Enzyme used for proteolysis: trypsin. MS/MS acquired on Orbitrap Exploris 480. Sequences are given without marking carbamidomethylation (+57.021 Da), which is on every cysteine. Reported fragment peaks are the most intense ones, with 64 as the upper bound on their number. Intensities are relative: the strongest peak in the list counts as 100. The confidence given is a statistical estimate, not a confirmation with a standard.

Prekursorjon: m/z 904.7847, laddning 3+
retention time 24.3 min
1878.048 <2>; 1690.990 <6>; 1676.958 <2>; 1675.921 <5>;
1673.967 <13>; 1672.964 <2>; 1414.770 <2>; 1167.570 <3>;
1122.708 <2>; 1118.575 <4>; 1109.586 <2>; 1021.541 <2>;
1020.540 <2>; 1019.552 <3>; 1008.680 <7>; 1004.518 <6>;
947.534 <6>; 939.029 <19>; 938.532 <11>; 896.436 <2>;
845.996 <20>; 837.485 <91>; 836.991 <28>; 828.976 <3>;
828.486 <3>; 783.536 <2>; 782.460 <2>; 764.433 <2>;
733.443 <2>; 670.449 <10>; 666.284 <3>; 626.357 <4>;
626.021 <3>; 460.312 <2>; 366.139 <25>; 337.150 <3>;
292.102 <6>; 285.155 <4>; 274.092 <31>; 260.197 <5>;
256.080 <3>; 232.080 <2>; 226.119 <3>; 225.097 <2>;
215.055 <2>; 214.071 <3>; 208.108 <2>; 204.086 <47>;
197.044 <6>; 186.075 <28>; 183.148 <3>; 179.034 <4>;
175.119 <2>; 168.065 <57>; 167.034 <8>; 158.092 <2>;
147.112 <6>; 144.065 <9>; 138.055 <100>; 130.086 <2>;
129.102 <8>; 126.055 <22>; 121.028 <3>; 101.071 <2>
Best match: QPQSQNPKLPLSILK and O-linked sugar of composition HexNAc2Hex2NeuAc1 (+1021.360 Da), position not fixed by the fragments (confidence 90%)
Fragment matches: {"101.071": "a1", "129.102": "y1-H2O", "130.086": "y1-NH3", "138.055": "HexNAc fragment oxonium", "144.065": "HexNAc fragment oxonium", "147.112": "y1", "168.065": "HexNAc-2H2O oxonium", "186.075": "HexNAc-H2O oxonium", "204.086": "HexNAc oxonium", "208.108": "b2-H2O", "226.119": "b2", "260.197": "y2", "274.092": "NeuAc-H2O oxonium", "292.102": "NeuAc oxonium", "337.150": "b3-NH3", "366.139": "HexHexNAc oxonium", "460.312": "y4", "666.284": "b6-NH3", "670.449": "y6", "733.443": "y13++", "764.433": "b14-NH3++", "783.536": "y7", "845.996": "Y0++", "947.534": "Y1++", "1004.518": "b9-NH3", "1008.680": "y9", "1021.541": "b9", "1414.770": "b13-NH3", "1690.990": "Y0"}